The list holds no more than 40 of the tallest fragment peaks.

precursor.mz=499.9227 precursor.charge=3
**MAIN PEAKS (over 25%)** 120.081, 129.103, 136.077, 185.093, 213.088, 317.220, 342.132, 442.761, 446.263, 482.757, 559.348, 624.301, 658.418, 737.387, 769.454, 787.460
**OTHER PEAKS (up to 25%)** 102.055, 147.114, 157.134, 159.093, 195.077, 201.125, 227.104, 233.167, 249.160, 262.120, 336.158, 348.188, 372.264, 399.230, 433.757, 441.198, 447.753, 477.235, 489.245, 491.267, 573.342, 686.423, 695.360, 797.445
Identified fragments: y1 = 147.114, y3 = 372.264, y1-H2O = 129.103, a2 = 249.160, imm(E) = 102.055, imm(F) = 120.081, imm(Y) = 136.077
Putative peptide: YILDEFETDPKK, 60%
Measured neutral mass: 1496.746 Da
Likely co-fragmented peptide: GGFLFENSK [z=2] - b3 = 262.120, y3 = 348.188, y5 = 624.301, y6 = 737.387

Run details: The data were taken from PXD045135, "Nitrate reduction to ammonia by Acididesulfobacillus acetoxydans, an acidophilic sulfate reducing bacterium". Material from Acididesulfobacillus acetoxydans was analysed. Recorded for this sample: strain: DSM 29876; material: cells; medium: anoxic basal medium with glycerol and yeast extract; time: mid-exponential phase; treatment: nitrate as electron acceptor (20 mM nitrate). Proteolysis was carried out with trypsin. How were the spectra acquired? On Orbitrap Exploris 480, using HCD.